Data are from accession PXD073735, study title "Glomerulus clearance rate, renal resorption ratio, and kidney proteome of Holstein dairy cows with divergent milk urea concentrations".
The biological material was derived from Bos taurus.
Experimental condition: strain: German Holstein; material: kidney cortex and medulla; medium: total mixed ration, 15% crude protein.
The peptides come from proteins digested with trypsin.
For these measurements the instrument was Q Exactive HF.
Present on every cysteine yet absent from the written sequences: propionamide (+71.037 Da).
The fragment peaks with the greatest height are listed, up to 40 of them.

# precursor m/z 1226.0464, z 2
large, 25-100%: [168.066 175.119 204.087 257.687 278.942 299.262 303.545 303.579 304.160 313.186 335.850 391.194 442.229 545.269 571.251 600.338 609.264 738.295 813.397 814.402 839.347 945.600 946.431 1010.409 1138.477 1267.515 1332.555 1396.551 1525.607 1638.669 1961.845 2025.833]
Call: IAQLEEELEEEQGNTEAM[Oxidation]SER, probability 99%
Modified residues: oxidation on M18
Precursor mass error: +1.1 ppm
Share of listed intensity explained: 65%
Bonds covered: 14 of 20
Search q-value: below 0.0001
Protein: Myosin-11 (MYH11, A0A3Q1LWN6)
Taxon: Bos taurus
Observed mass: 2450.078 Da
Order taken from the database: I1-Q3, G13-N14, A17-M18
Fragment assignments:
- y1, 175.119
- y2, 304.160
- y3, 391.194
- y5, 609.264
- y6, 738.295
- y7, 839.347
- y9, 1010.409
- y10, 1138.477
- y11, 1267.515
- y12, 1396.551
- y13, 1525.607
- y14, 1638.669
- y17, 2025.833
- b3, 313.186
- b7, 813.397
- y5-CH4SO, 545.269
- y12-CH4SO, 1332.555
- AQLE internal, 442.229